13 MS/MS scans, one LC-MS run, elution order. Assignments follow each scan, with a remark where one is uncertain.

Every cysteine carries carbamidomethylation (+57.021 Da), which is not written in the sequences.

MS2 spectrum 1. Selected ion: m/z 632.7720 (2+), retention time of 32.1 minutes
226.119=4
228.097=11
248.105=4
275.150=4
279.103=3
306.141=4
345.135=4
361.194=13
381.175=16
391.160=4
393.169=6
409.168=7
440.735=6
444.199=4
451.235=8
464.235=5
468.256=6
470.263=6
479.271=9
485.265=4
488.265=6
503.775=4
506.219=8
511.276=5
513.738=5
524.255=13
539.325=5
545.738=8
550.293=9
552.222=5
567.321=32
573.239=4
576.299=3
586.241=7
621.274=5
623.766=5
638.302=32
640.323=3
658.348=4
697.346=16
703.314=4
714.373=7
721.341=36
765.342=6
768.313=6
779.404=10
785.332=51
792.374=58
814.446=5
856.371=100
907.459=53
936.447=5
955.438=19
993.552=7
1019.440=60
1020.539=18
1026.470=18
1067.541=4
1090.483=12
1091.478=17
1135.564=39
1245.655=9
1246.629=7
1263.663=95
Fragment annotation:
- y2, 361.194
- y3, 524.255
- y4, 638.302
- y5, 785.332
- y5++, 393.169
- y6, 856.371
- y7, 1019.440
- y8, 1090.483
- y8++, 545.738
- b4, 409.168
- y4-NH3, 621.274
- y5-NH3, 768.313
- y6-CH4SO, 792.374
- y7-CH4SO, 955.438
- y8-CH4SO, 1026.470
- y8-CH4SO++, 513.738
- b3-H2O, 228.097
- b4-H2O, 391.160
- a4, 381.175
- prec-H2O++, 623.766
- internal AYA, 306.141
Assignment: SSAYAM[+15.9949]NYWR (0.99)
Modified residues: oxidation on M6; Share of listed intensity explained: 48%; Measured neutral mass: 1263.529 Da

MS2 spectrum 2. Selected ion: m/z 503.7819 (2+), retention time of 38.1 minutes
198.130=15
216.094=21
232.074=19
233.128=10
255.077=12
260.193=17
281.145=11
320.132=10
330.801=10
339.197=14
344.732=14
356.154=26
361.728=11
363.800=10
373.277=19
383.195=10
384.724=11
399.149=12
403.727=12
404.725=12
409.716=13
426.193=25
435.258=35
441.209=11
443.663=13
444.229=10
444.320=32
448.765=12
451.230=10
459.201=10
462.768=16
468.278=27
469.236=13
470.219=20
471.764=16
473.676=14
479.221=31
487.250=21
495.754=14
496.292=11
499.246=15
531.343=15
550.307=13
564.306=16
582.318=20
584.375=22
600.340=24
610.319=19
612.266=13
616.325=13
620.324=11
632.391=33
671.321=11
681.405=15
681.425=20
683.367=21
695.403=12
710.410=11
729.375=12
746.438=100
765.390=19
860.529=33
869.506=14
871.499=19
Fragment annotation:
- y2, 260.193
- y3, 373.277
- y4, 444.320
- y5, 531.343
- y6, 632.391
- y7, 746.438
- b5-CH4SO, 499.246
- b7-CH4SO, 683.367
- a2, 233.128
Assignment: M[+15.9949]LNTSALLK (0.99)
Modified residues: oxidation on M1; Share of listed intensity explained: 23%; From protein: Clusterin (CLU, P17697); Measured neutral mass: 1005.549 Da

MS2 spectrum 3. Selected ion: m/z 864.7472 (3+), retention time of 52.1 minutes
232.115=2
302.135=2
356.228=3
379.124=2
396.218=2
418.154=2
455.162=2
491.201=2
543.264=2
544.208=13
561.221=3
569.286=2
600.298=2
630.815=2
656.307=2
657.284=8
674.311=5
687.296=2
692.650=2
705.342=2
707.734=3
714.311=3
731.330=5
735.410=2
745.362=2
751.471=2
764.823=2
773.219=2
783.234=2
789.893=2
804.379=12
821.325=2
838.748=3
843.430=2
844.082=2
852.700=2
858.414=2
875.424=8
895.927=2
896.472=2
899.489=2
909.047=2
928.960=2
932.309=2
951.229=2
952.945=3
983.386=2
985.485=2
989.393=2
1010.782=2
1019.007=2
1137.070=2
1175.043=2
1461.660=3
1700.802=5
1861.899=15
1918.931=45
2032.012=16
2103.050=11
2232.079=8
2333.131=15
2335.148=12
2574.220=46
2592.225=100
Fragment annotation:
- y7, 804.379
- y8, 875.424
- y17, 1861.899
- y18, 1918.931
- y19, 2032.012
- y20, 2103.050
- y21, 2232.079
- y22, 2333.131
- b5, 561.221
- b6, 674.311
- b7, 731.330
- y3-H2O, 356.228
- b5-NH3, 544.208
- b6-H2O, 656.307
- b6-NH3, 657.284
- b7-NH3, 714.311
- b16-NH3, 1700.802
- a2, 232.115
- prec, 2592.225
- internal TEA, 302.135
Assignment: QMTEALGPSTIRDM[+15.9949]AVAGPEM[+15.9949]QVK (0.90)
Modified residues: oxidation on M14 and oxidation on M21; Share of listed intensity explained: 66%; From protein: Major vault protein (MVP, Q3SYU9); Measured neutral mass: 2591.220 Da

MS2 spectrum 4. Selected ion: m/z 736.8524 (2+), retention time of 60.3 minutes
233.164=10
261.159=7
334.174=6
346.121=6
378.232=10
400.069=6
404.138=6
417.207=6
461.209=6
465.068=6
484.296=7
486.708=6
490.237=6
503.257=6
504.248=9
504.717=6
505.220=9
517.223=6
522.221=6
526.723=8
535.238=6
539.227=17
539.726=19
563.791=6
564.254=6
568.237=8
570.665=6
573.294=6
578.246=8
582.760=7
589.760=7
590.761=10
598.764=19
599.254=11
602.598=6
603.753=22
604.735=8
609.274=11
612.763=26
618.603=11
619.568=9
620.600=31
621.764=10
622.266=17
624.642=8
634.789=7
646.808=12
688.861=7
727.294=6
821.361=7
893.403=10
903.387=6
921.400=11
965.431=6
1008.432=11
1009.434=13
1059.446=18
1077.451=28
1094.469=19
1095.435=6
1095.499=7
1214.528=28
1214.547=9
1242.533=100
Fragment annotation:
- y3, 378.232
- b8, 921.400
- b8++, 461.209
- b9, 1008.432
- b9++, 504.717
- b11, 1242.533
- b11++, 621.764
- b8-H2O, 903.387
- b10-H2O, 1077.451
- b10-H2O++, 539.227
- b10-NH3++, 539.726
- b11-H2O++, 612.763
- a8, 893.403
- a11, 1214.528
- internal GEFR, 490.237
- b9 isotope, 1009.434
Assignment: SDGEFRQTSSFLV (0.90)
Modified residues: none; Share of listed intensity explained: 42%; From protein: Junctional adhesion molecule A (F11R, Q9XT56); Measured neutral mass: 1471.690 Da

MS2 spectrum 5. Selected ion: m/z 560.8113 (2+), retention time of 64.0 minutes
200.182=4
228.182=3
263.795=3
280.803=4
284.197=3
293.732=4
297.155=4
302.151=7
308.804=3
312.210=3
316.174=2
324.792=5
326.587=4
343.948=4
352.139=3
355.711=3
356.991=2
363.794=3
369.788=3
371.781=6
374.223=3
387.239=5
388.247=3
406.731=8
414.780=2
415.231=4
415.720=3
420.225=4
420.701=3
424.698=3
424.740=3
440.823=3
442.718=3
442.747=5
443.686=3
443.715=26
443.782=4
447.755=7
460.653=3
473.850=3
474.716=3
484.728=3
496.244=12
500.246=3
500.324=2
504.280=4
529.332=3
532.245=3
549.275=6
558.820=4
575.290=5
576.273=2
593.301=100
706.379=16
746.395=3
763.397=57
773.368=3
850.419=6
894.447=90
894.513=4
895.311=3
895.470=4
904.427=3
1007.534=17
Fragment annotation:
- y4, 496.244
- y5, 593.301
- y5++, 297.155
- y6, 706.379
- y7, 763.397
- y8, 894.447
- y9, 1007.534
- y9++, 504.280
- b4, 415.231
- y5-H2O, 575.290
- y5-NH3, 576.273
- y7-NH3, 746.395
- a4, 387.239
- internal LMG, 302.151
Assignment: LLMGLPTYGR (0.99)
Modified residues: none; Share of listed intensity explained: 62%; From protein: Oviduct-specific glycoprotein (OVGP1, Q28042); Measured neutral mass: 1119.608 Da

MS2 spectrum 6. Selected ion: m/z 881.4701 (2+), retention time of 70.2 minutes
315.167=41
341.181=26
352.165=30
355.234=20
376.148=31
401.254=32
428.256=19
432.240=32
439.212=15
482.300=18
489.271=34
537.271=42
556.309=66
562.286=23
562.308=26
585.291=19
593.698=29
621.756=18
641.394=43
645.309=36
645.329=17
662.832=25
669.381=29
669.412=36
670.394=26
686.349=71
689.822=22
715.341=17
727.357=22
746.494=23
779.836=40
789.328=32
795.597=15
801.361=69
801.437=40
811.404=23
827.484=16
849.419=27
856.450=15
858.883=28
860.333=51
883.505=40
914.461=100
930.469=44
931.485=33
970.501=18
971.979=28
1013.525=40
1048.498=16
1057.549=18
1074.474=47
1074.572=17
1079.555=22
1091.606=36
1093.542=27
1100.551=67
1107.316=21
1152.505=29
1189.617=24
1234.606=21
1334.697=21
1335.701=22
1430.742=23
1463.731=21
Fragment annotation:
- y4, 432.240
- y7, 801.437
- y8, 930.469
- y9, 1093.542
- y11, 1334.697
- b4, 315.167
- b5, 428.256
- b6, 556.309
- b7, 669.381
- b10, 1074.572
- y10-NH3, 1189.617
- y12-NH3, 1430.742
- b10-NH3, 1057.549
- a7, 641.394
- y11 isotope, 1335.701
Assignment: GTGVIQLYEIQQGDLK (0.90)
Modified residues: none; Share of listed intensity explained: 23%; From protein: Dynein axonemal assembly factor 10 (DNAAF10, Q29RZ9); Measured neutral mass: 1760.926 Da

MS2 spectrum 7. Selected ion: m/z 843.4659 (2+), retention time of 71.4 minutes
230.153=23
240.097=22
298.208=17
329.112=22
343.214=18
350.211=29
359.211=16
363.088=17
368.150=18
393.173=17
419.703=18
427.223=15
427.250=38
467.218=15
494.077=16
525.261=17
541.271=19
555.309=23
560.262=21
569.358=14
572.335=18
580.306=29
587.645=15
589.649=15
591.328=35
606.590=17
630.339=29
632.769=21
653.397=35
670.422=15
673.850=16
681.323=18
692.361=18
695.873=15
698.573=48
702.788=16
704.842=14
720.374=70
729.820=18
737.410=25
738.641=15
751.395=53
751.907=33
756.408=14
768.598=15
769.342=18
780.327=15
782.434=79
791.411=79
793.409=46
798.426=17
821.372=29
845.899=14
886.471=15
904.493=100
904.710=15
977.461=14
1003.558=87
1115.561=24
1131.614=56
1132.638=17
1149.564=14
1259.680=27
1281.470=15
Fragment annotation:
- y5, 591.328
- y6, 720.374
- y7, 791.411
- y8, 904.493
- y9, 1003.558
- y10, 1131.614
- y11, 1259.680
- y11++, 630.339
- y13++, 751.395
- b3, 298.208
- b4, 427.250
- b5, 555.309
- b7, 782.434
- y8-H2O, 886.471
Assignment: AILEQQVLAEELTTK (0.99)
Modified residues: none; Share of listed intensity explained: 42%; From protein: Microtubule actin crosslinking factor 1 (MACF1, A0AAA9T0L5); Measured neutral mass: 1684.917 Da

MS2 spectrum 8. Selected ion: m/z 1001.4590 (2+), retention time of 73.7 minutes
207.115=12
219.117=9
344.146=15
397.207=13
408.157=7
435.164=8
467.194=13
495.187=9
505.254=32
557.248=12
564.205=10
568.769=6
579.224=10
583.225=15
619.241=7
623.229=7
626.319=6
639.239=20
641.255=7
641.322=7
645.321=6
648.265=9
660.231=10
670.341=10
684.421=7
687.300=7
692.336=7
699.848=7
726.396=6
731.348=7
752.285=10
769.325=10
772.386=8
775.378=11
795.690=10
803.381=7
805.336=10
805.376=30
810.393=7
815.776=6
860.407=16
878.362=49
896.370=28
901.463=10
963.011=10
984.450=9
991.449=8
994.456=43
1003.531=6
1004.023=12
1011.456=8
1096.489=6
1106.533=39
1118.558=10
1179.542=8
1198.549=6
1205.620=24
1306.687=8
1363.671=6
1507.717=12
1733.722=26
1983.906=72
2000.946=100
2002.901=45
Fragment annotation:
- y5, 505.254
- y7, 805.376
- y10, 1106.533
- y11, 1205.620
- y13, 1363.671
- y15, 1507.717
- b4, 495.187
- b6, 639.239
- b9, 896.370
- b11, 1096.489
- y12-NH3++, 645.321
- b5-H2O, 564.205
- b9-H2O, 878.362
- b10-H2O, 991.449
- b12-H2O, 1179.542
- a2, 207.115
- a4, 467.194
- internal FME, 408.157
Assignment: SFMESGGTVLSTNWSDVGK (0.90)
Modified residues: none; Share of listed intensity explained: 33%; From protein: Protein SGT1 homolog (SUGT1, Q2KIK0); Measured neutral mass: 2000.903 Da

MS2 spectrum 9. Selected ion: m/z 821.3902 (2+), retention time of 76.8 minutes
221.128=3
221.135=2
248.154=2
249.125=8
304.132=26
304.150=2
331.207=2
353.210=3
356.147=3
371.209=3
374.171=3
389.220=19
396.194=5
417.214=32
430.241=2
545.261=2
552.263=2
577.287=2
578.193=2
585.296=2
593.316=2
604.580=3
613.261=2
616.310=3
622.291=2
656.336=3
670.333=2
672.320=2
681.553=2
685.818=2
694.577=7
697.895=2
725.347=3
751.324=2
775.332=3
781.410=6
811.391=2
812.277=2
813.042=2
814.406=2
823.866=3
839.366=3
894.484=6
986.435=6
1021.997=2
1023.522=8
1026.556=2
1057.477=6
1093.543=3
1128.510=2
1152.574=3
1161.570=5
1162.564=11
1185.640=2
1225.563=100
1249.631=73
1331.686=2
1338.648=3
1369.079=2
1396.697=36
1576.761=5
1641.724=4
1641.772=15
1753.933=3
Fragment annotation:
- y7, 839.366
- y8, 986.435
- y9, 1057.477
- y10, 1128.510
- y11, 1225.563
- y12, 1338.648
- b3, 304.132
- b4, 417.214
- b6, 585.296
- b7, 656.336
- y11-CH4SO, 1161.570
- a4, 389.220
- prec, 1641.772
Assignment: M[+15.9949]VGIPAAFDM[+15.9949]MLTGR (0.45); M[+15.9949]VGIPAAFDMM[+15.9949]LTGR (0.45)
Positional isomers that this scan does not fully resolve.
From protein: enoyl-CoA hydratase (HADHA, A0A3Q1NDR1); Measured neutral mass: 1640.766 Da

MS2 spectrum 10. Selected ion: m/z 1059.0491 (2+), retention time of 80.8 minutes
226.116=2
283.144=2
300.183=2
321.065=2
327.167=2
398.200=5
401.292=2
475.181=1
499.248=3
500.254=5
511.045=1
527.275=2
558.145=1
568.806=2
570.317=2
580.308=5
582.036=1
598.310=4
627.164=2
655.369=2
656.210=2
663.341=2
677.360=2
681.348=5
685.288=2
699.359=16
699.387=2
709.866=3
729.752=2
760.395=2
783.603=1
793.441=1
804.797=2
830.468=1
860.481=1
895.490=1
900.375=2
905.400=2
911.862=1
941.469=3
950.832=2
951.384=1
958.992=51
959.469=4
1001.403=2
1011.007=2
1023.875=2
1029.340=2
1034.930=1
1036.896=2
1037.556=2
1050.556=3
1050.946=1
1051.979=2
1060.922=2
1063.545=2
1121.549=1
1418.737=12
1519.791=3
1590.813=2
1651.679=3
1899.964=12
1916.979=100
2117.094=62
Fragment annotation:
- y3, 401.292
- y7, 793.441
- y12, 1418.737
- y12++, 709.866
- y13, 1519.791
- y13++, 760.395
- y14, 1590.813
- y17, 1916.979
- y17++, 958.992
- b5, 527.275
- b6, 598.310
- b7, 699.359
- b9, 895.490
- y17-NH3, 1899.964
- b6-H2O, 580.308
- b7-H2O, 681.348
- b10-H2O, 1063.545
- prec-NH3++, 1050.556
- prec, 2117.094
- internal PQ, 226.116
- internal PQT, 327.167
- internal PQTA, 398.200
- internal PQTAT, 499.248
Assignment: TVPQTATPVWNESASFLIR (0.90)
Modified residues: none; Share of listed intensity explained: 80%; From protein: Extended synaptotagmin-1 (ESYT1, A0AAF6DMB5); Measured neutral mass: 2116.084 Da

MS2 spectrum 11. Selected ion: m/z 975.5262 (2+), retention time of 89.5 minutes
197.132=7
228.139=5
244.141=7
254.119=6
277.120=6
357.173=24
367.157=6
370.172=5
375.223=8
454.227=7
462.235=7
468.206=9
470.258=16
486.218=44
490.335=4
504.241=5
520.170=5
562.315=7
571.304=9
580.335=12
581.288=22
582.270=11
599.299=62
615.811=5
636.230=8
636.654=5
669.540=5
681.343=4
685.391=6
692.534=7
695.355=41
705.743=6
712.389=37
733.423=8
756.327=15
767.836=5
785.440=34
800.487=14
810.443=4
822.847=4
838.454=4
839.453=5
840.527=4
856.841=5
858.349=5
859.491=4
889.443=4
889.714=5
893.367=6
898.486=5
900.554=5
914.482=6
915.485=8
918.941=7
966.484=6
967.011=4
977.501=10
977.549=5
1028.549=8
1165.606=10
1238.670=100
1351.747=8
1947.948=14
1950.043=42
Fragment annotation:
- y7, 785.440
- y8, 914.482
- y10++, 571.304
- y11, 1238.670
- y12, 1351.747
- b3, 357.173
- b4, 486.218
- b5, 599.299
- b6, 712.389
- b10, 1165.606
- y10-H2O++, 562.315
- b4-H2O, 468.206
- b5-H2O, 581.288
- b5-NH3, 582.270
- b6-NH3, 695.355
- prec-NH3++, 967.011
- prec, 1950.043
- internal PNLE, 454.227
- internal LNEI, 470.258
Assignment: ELNEILPNLEPEALSLR (0.90)
Modified residues: none; Share of listed intensity explained: 63%; From protein: NLR family pyrin domain containing 8 (NLRP8, E1BL33); Measured neutral mass: 1949.038 Da

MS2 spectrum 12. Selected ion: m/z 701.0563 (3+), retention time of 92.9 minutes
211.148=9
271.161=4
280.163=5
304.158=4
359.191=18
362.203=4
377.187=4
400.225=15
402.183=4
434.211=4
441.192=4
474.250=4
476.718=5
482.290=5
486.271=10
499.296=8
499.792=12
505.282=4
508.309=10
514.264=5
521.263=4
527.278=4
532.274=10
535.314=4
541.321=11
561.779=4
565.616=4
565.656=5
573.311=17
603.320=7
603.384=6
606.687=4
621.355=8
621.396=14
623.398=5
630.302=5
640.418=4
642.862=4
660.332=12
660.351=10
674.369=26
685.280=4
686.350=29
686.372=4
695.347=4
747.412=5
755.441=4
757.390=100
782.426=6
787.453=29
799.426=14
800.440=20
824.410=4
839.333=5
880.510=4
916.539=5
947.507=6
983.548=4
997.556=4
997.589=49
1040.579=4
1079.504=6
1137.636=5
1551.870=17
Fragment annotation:
- y3, 359.191
- y6, 674.369
- y7, 787.453
- y9, 997.589
- y9++, 499.296
- b5, 532.274
- b7, 686.350
- b8, 799.426
- y11-H2O, 1137.636
- y12-H2O++, 642.862
- y15-H2O, 1551.870
- b5-H2O, 514.264
Assignment: VM[+15.9949]TIAPGLFGTPLLTTLPDK (0.90)
Modified residues: oxidation on M2; Share of listed intensity explained: 34%; From protein: 3-hydroxyacyl-CoA dehydrogenase type-2 (HSD17B10, O02691); Measured neutral mass: 2100.147 Da

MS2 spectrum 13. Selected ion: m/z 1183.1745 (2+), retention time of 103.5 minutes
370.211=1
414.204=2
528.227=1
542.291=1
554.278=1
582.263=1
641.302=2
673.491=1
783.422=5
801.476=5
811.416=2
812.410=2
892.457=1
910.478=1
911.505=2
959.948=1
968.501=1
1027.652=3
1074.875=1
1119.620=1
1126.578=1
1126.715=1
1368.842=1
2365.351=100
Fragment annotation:
- y7, 801.476
- y9, 1027.652
- y10, 1126.715
- y12, 1368.842
- b5, 554.278
- b6, 641.302
- b8, 811.416
- b9, 910.478
- a8, 783.422
- prec, 2365.351
Assignment: IPEDVSGLVSLEVLILSNNLLK (0.90)
Modified residues: none; Share of listed intensity explained: 86%; From protein: Leucine-rich repeat protein SHOC-2 (SHOC2, A6QLV3); Measured neutral mass: 2364.334 Da

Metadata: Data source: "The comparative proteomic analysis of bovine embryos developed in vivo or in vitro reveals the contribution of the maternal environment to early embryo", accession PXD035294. organism=Bos taurus. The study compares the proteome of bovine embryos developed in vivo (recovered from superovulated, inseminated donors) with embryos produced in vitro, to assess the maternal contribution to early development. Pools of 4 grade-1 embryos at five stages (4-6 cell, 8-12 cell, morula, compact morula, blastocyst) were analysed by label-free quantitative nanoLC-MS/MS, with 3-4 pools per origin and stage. Protease for the digest: trypsin. MS instrument: timsTOF.